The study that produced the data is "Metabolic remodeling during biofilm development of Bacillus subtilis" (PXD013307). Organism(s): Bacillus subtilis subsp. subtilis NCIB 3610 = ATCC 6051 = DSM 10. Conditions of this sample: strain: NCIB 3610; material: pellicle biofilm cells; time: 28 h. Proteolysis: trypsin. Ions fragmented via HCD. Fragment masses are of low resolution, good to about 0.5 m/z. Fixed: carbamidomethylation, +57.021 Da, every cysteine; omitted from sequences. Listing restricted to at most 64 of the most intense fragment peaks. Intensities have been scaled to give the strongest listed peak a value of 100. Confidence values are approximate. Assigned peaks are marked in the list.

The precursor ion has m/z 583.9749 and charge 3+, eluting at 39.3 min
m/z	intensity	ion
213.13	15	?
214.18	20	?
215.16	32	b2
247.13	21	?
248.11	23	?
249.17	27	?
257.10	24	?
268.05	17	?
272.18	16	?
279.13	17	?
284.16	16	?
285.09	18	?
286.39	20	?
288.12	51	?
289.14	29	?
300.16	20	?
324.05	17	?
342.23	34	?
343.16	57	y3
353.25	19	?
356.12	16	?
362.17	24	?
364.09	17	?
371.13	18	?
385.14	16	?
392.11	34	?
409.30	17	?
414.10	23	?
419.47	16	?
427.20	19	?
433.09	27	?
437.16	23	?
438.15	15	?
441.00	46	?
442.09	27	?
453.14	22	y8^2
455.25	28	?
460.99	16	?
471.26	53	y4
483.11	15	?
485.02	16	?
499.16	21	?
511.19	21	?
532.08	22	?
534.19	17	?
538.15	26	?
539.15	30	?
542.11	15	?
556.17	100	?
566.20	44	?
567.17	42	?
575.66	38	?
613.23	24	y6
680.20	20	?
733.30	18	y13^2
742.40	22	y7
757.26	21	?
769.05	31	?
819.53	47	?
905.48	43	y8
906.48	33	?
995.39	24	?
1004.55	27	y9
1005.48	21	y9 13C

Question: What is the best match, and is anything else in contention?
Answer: {"ITADMDVVYEAAKPVK": "99%"}